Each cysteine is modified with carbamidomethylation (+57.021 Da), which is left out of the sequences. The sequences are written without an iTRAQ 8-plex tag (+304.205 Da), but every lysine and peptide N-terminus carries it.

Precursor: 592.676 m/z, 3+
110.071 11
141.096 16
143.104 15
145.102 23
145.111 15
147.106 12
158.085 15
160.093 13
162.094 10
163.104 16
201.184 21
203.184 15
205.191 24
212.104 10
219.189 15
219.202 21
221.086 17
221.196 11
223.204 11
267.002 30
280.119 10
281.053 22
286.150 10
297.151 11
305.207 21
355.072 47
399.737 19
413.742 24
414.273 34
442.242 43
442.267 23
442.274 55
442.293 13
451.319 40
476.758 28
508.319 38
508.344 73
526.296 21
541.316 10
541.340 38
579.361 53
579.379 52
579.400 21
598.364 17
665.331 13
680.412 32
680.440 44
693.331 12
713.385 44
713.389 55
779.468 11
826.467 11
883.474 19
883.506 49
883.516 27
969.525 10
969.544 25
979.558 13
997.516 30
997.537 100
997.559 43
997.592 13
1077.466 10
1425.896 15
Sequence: HVGDLGNVTAGK, confident
Mods: only the fixed ones
Explained intensity: 36%
Ion assignments:
immonium H	110.07
b5++	413.74
a1	414.27
b1	442.27
y1	451.32
y2	508.34
b2	541.34
y3	579.38
b3	598.36
b4	713.39
b5	826.47
b6	883.51
a7	969.54
b7	997.54

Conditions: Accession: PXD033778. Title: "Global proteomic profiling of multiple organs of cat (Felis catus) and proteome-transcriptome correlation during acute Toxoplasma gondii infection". Species: Felis catus. Digest: trypsin. The instrument used was TripleTOF 5600.